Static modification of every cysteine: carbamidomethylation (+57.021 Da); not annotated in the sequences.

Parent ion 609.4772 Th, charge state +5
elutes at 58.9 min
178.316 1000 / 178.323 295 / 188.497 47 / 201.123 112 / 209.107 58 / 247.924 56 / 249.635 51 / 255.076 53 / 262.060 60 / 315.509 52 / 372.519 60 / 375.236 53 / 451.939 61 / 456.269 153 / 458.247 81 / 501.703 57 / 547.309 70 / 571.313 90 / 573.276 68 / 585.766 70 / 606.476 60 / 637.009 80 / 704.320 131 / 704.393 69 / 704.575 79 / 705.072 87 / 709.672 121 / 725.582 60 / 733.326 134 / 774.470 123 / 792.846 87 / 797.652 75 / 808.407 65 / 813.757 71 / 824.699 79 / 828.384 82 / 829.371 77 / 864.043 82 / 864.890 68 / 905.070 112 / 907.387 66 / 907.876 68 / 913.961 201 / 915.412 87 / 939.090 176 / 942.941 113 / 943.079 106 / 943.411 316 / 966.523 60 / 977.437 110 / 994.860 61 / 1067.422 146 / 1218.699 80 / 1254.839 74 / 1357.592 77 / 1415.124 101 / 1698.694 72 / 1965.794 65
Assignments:
- z24^3+ M+1, 943.411
- c8^2+, 456.269
- z18^2+, 1067.422
- y6, 704.320
- c7, 774.470
- b2, 201.123
- z24^3+, 943.079
- c10^2+, 571.313
- c14^2+, 828.384
- z4, 458.247
- c21^3+, 824.699
- c5, 547.309
- z5, 573.276
Peptide: VTDLTKVHTECCHGDLLECADDRADL
How sure: highly likely, 90%
Could also be: none in contention
Modified residues: only the fixed ones
Molecular formula: C123H199N37O47S3
Calculated mass: 3042.3481 Da
Share of listed intensity explained: 25%
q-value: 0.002
From protein: Albumin (ALB, P02768)
Taxon: Homo sapiens

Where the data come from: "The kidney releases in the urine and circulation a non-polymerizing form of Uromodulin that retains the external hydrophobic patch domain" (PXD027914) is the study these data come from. The sample was prepared from Homo sapiens. Recorded for this sample: method: Orbitrap Fusion Lumos, chymotrypsin digest, EThcD. Cleaved with chymotrypsin. Fragmentation: EThcD.